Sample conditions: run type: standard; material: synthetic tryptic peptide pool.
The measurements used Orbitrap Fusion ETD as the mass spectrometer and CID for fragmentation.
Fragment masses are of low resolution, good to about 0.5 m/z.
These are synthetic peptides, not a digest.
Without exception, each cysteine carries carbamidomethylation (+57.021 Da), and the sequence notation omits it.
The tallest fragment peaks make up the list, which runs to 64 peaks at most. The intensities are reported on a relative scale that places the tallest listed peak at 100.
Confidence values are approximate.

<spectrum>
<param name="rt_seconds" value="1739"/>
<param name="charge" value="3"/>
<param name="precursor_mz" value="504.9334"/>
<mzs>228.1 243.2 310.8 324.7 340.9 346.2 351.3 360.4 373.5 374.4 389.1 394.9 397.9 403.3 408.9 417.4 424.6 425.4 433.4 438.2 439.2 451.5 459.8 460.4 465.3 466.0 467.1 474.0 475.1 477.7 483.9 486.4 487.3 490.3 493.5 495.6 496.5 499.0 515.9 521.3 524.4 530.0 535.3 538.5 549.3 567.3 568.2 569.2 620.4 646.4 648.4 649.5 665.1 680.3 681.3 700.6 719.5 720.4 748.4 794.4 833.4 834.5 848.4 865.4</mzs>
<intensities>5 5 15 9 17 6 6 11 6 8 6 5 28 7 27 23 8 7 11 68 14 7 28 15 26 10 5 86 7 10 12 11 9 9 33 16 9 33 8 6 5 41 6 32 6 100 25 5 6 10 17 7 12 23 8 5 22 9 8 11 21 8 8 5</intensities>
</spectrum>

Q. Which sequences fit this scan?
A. LVHNALANLESM(+15.99)GK, probability 99%

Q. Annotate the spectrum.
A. 438.2 is y(4); 567.3 is y(5); 680.3 is y(6); 340.9 is y(6)²⁺; 794.4 is y(7); 397.9 is y(7)²⁺; 865.4 is y(8); 433.4 is y(8)²⁺; 700.6 is y(13)²⁺; 535.3 is b(5); 648.4 is b(6); 324.7 is b(6)²⁺; 719.5 is b(7); 360.4 is b(7)²⁺; 833.4 is b(8); 417.4 is b(8)²⁺; 474.0 is b(9)²⁺; 538.5 is b(10)²⁺; 549.3 is y(5)-H2O; 848.4 is y(8)-NH3; 646.4 is b(12)-H2O²⁺; 620.4 is a(6); 499.0 is precursor-H2O³⁺; 439.2 is y(4) isotope; 568.2 is y(5) isotope; 649.5 is b(6) isotope; 681.3 is y(6) isotope; 720.4 is b(7) isotope; 834.5 is b(8) isotope

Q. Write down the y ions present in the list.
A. y4, y5, y6, y7, y8 and y13.

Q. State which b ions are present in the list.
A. b5, b6, b7, b8, b9 and b10.

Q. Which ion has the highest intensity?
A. The annotation at m/z 567.3 is y(5), which stands for the last 5 residues (ESMGK), charge 1+.

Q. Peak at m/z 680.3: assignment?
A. The ion y(6) accounts for m/z 680.3: the last 6 residues (LESMGK), charge 1+.